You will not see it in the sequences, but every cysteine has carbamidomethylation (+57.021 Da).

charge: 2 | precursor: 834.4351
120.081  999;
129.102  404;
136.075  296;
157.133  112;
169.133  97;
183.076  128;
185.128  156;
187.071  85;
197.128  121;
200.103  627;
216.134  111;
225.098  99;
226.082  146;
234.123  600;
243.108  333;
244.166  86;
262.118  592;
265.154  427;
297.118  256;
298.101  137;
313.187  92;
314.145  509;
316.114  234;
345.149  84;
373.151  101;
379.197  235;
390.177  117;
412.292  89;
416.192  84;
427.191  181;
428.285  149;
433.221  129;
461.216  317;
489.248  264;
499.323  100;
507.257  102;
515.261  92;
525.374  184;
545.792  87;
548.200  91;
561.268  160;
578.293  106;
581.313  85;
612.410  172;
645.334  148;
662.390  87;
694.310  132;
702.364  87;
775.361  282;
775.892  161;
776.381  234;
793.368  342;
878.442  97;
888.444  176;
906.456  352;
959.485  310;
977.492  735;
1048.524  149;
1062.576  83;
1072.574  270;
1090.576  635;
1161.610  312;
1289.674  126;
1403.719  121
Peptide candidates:
1. EGEYSKVLAIAQNFV (prob. 0.99)
Modifications: none | Formula: C76H118N18O24 | Precursor error: -0.6 ppm | Share of listed intensity explained: 79% | Cleavages seen: 11 of 14 | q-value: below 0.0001 | Residues the ladder does not order: E1-G2, Y4-K6
What each peak is: F immonium 120.08; Y immonium 136.08; LA-CO internal 157.13; LA internal 185.13; b2 187.07; AQ internal 200.10; SK internal 216.13; NF-CO internal 234.12; QN internal 243.11; NF internal 262.12; y2 265.15; b3-H2O 298.10; IAQ internal 313.19; AQN internal 314.15; b3 316.11; y3 379.20; QNF internal 390.18; KVLA internal 412.29; SKVL internal 428.29; AQNF internal 461.22; b9^2 489.25; y4 507.26; b10^2 545.79; b5-H2O 548.20; y5-NH3 561.27; y5 578.29; b11^2 581.31; b12^2 645.33; b6 694.31; b13^2 702.36; b7-H2O 775.36; b14^2 775.89; b7 793.37; b8-H2O 888.44; b8 906.46; b9-H2O 959.49; b9 977.49; a10 1062.58; b10-H2O 1072.57; b10 1090.58; b11 1161.61; b12 1289.67; b13 1403.72

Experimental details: Organisms in this study: Homo sapiens and Mus musculus. Proteins were subjected to digestion with trypsin. MS/MS acquired on Q Exactive.